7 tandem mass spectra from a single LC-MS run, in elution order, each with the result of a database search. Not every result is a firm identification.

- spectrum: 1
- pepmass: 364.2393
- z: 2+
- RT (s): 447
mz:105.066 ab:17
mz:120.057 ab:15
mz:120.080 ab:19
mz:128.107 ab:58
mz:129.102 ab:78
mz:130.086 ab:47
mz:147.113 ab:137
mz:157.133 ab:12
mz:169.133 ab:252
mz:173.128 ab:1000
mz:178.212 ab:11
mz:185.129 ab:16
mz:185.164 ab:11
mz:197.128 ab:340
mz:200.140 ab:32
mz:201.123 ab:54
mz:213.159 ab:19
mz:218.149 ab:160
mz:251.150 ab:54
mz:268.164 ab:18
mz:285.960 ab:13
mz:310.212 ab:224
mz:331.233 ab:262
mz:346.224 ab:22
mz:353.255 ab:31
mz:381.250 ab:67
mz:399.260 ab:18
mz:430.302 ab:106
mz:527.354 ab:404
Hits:
#1 SIPVLAK - 45%
#2 SLPVLAK - 45%
The sequence fits with Ile and with Leu.
Explained peaks, assuming the first: 147.113 y1, 218.149 y2, 331.233 y3, 430.302 y4, 527.354 y5, 201.123 b2, 129.102 y1-18, 130.086 y1-17, 200.140 y2-18, 173.128 a2, 157.133 internal-LA-28, 169.133 internal-PV-28, 185.129 internal-LA, 185.164 internal-VL-28, 197.128 internal-PV, 213.159 internal-VL, 310.212 internal-IPV, 381.250 internal-PVLA

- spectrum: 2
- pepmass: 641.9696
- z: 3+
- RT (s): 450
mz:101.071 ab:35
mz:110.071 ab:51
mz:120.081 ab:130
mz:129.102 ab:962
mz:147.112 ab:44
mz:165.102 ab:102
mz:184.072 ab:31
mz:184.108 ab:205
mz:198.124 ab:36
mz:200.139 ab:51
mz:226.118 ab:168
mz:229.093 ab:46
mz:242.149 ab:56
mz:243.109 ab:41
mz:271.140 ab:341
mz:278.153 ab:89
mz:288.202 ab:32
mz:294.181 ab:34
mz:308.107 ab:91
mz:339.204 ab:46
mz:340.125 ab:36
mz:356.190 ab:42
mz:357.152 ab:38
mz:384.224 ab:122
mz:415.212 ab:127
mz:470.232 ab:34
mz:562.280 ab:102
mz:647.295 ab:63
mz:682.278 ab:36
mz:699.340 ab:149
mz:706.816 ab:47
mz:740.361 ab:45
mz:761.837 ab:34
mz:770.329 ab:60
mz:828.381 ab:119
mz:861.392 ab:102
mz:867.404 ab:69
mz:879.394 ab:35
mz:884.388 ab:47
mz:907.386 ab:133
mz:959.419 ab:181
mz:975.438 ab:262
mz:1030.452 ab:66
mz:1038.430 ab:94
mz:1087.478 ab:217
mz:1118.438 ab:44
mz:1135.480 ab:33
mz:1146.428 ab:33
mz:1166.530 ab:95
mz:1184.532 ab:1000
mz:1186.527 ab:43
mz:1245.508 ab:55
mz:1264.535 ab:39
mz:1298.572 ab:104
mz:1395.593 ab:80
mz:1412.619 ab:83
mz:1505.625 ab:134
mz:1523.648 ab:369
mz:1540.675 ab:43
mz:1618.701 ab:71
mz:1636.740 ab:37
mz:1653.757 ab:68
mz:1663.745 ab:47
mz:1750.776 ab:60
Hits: no reliable match

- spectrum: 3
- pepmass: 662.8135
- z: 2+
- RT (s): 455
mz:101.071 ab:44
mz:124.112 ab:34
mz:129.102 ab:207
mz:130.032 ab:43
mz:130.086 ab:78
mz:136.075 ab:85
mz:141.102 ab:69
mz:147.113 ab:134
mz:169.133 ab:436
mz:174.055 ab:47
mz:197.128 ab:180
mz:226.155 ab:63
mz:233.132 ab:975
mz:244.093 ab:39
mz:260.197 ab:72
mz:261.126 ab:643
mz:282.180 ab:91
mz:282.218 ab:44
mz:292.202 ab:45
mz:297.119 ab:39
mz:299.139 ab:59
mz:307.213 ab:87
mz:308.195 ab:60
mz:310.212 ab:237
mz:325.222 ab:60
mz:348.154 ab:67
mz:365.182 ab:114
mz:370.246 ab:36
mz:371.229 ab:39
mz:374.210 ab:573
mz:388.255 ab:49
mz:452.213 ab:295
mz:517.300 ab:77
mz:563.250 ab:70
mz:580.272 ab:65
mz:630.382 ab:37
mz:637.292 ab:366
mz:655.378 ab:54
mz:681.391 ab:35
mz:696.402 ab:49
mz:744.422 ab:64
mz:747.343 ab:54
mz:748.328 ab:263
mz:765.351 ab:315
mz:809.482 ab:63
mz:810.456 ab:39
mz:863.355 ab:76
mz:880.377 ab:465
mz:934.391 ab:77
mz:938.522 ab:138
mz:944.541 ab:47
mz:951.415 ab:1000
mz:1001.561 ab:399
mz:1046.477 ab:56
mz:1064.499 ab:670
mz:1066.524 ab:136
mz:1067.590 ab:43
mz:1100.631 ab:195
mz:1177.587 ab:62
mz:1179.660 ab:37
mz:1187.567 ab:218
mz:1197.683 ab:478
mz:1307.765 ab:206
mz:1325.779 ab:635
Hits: unidentified

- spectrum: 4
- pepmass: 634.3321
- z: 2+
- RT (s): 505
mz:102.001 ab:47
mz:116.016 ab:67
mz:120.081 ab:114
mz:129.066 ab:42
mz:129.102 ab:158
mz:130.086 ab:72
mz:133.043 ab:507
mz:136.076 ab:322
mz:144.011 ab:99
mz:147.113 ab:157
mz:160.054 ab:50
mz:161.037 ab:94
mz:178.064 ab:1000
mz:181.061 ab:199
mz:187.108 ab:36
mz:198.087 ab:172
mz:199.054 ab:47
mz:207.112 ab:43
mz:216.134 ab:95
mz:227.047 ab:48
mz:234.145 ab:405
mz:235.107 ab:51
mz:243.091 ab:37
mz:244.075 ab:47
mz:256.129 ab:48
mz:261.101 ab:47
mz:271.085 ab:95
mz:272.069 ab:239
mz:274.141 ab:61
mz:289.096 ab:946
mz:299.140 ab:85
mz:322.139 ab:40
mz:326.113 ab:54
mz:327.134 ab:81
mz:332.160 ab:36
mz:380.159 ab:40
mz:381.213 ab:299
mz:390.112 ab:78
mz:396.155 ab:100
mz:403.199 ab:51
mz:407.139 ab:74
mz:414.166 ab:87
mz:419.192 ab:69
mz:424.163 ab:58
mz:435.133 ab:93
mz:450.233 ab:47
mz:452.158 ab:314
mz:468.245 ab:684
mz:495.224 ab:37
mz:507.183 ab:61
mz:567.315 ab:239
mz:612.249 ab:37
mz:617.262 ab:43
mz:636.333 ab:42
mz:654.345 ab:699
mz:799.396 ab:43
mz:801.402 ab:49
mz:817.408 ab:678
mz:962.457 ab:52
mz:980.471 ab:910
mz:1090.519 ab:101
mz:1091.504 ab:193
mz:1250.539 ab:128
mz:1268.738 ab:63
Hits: unidentified

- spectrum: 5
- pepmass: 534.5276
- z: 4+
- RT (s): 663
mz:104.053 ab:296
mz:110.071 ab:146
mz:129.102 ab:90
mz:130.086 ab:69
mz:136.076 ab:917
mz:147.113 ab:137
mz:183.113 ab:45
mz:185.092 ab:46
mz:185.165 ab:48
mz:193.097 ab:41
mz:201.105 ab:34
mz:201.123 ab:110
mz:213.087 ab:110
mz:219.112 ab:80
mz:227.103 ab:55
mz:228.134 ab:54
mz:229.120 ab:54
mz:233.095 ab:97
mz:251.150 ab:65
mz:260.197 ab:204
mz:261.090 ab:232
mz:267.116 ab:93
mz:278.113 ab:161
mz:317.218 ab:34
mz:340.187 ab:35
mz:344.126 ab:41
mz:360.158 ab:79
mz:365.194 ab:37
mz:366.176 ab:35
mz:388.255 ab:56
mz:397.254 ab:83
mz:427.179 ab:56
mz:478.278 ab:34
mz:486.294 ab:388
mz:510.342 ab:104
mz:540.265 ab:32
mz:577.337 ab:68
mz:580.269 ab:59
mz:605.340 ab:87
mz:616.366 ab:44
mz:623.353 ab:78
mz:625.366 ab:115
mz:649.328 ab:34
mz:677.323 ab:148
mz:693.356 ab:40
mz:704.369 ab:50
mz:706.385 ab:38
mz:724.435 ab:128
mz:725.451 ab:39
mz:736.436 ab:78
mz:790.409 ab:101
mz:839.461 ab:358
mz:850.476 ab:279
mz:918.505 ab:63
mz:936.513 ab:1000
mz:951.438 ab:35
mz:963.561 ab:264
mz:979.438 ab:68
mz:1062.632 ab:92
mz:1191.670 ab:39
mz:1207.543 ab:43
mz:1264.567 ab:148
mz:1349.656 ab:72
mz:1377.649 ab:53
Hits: no confident match
Some peaks fit a peptide that may have been co-isolated: GGYMEVINLHPEIK/3 at m/z 533.95, with 147.113 y1, 260.197 y2, 278.113 b3, 486.294 y4, 623.353 y5, 736.436 y6, 850.476 y7, 963.561 y8, 1062.632 y9, 1191.670 y10

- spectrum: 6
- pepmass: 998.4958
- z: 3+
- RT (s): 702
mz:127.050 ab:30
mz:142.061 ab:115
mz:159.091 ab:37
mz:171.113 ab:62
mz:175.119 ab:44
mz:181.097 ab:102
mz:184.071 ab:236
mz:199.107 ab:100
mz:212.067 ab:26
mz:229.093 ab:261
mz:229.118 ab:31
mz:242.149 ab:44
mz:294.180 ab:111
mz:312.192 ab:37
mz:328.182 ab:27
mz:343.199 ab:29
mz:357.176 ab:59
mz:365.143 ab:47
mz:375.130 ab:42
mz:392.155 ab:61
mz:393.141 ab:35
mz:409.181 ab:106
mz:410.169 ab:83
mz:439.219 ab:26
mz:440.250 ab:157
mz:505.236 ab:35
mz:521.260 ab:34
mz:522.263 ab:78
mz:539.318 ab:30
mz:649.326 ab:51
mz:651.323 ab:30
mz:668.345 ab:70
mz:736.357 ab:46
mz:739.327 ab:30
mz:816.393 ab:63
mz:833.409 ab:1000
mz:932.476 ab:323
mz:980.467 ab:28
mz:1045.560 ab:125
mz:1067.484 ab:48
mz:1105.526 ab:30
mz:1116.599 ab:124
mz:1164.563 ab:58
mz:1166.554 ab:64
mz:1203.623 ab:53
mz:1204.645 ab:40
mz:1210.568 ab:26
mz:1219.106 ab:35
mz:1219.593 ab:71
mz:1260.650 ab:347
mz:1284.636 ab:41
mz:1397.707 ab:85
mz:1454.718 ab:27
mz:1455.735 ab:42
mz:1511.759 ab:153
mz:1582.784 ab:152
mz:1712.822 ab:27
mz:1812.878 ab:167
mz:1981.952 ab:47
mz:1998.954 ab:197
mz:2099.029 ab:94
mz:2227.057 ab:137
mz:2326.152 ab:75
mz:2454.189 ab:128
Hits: unknown

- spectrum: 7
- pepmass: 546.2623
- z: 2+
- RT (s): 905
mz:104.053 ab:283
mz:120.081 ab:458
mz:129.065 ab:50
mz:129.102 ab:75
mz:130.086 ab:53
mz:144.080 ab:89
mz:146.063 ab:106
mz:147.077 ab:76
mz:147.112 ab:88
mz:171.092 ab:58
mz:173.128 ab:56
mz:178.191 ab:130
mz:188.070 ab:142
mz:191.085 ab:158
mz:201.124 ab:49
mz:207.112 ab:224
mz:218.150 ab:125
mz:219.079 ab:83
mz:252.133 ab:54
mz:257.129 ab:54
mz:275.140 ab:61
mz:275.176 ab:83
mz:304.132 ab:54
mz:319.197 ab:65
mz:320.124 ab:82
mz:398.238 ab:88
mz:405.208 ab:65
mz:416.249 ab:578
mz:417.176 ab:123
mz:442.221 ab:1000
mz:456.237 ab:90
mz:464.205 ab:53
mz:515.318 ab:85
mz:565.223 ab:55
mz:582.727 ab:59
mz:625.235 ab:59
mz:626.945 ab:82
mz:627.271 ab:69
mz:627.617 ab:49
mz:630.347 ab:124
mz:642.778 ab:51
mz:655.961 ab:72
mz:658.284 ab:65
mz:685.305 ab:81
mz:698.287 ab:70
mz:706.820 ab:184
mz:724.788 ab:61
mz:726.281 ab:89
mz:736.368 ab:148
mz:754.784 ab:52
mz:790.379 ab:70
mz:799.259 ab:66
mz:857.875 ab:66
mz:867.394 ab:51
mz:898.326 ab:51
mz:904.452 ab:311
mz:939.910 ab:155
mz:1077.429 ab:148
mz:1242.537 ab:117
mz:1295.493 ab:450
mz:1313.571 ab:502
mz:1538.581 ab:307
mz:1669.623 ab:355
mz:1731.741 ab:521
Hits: not identified

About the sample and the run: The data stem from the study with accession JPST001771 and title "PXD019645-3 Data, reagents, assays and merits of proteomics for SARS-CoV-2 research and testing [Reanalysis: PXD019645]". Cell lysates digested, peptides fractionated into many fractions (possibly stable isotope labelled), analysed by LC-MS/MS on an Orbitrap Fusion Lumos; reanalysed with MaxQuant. The sample: material: cells. Enzymatic digestion was performed using trypsin. Measured on Orbitrap Fusion Lumos.